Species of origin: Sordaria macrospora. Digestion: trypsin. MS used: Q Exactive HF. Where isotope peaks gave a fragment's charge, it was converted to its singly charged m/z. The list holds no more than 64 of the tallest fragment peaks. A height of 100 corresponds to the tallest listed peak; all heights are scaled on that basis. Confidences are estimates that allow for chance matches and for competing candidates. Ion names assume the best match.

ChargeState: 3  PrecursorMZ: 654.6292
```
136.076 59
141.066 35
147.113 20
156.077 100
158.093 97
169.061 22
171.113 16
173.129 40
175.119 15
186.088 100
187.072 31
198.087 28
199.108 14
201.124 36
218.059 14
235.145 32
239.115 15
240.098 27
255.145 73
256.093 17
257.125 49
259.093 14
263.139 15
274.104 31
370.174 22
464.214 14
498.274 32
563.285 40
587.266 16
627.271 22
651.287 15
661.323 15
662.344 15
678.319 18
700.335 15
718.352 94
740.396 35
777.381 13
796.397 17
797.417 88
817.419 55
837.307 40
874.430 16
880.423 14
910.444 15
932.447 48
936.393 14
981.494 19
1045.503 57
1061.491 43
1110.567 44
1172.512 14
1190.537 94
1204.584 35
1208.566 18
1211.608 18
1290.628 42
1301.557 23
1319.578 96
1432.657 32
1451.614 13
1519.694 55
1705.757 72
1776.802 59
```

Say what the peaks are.
m/z 156.077: y1
m/z 255.145: y2
m/z 370.174: y3
m/z 718.352: y6
m/z 817.419: y7
m/z 932.447: y8
m/z 1061.491: y9
m/z 1190.537: y10
m/z 1319.578: y11
m/z 1432.657: y12
m/z 1519.694: y13
m/z 1705.757: y15
m/z 1776.802: y16
m/z 186.088: b2
m/z 257.125: b3
m/z 1301.557: b13
m/z 700.335: y6-H2O
m/z 1172.512: y10-H2O
m/z 651.287: y11-H2O++
m/z 169.061: b2-NH3
m/z 239.115: b3-H2O
m/z 240.098: b3-NH3
m/z 158.093: a2
m/z 173.129: int. SL-CO
m/z 187.072: int. GE
m/z 201.124: int. SL
m/z 256.093: int. GES-H2O
m/z 259.093: int. EE
m/z 274.104: int. GES
m/z 464.214: int. GYKD
m/z 136.076: imm(Y)

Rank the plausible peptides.
NAAGESLEEEDVGYKDVH (99%)